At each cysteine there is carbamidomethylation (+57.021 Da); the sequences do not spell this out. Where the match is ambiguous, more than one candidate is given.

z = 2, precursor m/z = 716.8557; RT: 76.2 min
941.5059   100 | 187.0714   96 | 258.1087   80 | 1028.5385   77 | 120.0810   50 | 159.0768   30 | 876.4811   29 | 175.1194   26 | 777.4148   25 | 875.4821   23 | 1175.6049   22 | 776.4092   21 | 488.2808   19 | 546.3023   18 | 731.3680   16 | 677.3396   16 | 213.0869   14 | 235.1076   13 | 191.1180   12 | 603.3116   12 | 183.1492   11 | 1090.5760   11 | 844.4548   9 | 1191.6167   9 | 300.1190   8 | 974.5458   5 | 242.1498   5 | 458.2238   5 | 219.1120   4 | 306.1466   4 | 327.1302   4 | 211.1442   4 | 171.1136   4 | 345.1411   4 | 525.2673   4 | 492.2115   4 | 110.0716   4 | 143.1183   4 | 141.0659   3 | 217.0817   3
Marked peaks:
* 120.08 = immonium F
* 159.08 = a2
* 175.12 = y1
* 183.15 = PL-CO internal
* 187.07 = b2
* 191.12 = AF-CO internal
* 211.14 = PL internal
* 219.11 = AF internal
* 235.11 = FS internal
* 258.11 = b3
* 306.15 = AFS internal
* 488.28 = y4
* 492.21 = b5
* 525.27 = PLQDA internal
* 603.31 = y5
* 731.37 = y6
* 844.45 = y7
* 941.51 = y8
* 1028.54 = y9
* 1175.60 = y10
Candidates:
1. DAAFSPLQDAIER [very strong]
Precursor error: -1.8 ppm
Matched intensity: 73%
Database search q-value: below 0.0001
Likely also present: AGLTDVVVMGSNLR (2+, m/z 716.38): b3 242.15, b5 458.22, y5 546.30, y6 677.34, y7 776.41, y8 875.48, y9 974.55

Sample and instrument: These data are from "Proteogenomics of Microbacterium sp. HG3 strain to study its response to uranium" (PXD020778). The sample was prepared from Microbacterium sp. The sample: strain: HG3. Protease for the digest: trypsin. Tandem mass spectra were obtained on Q Exactive HF.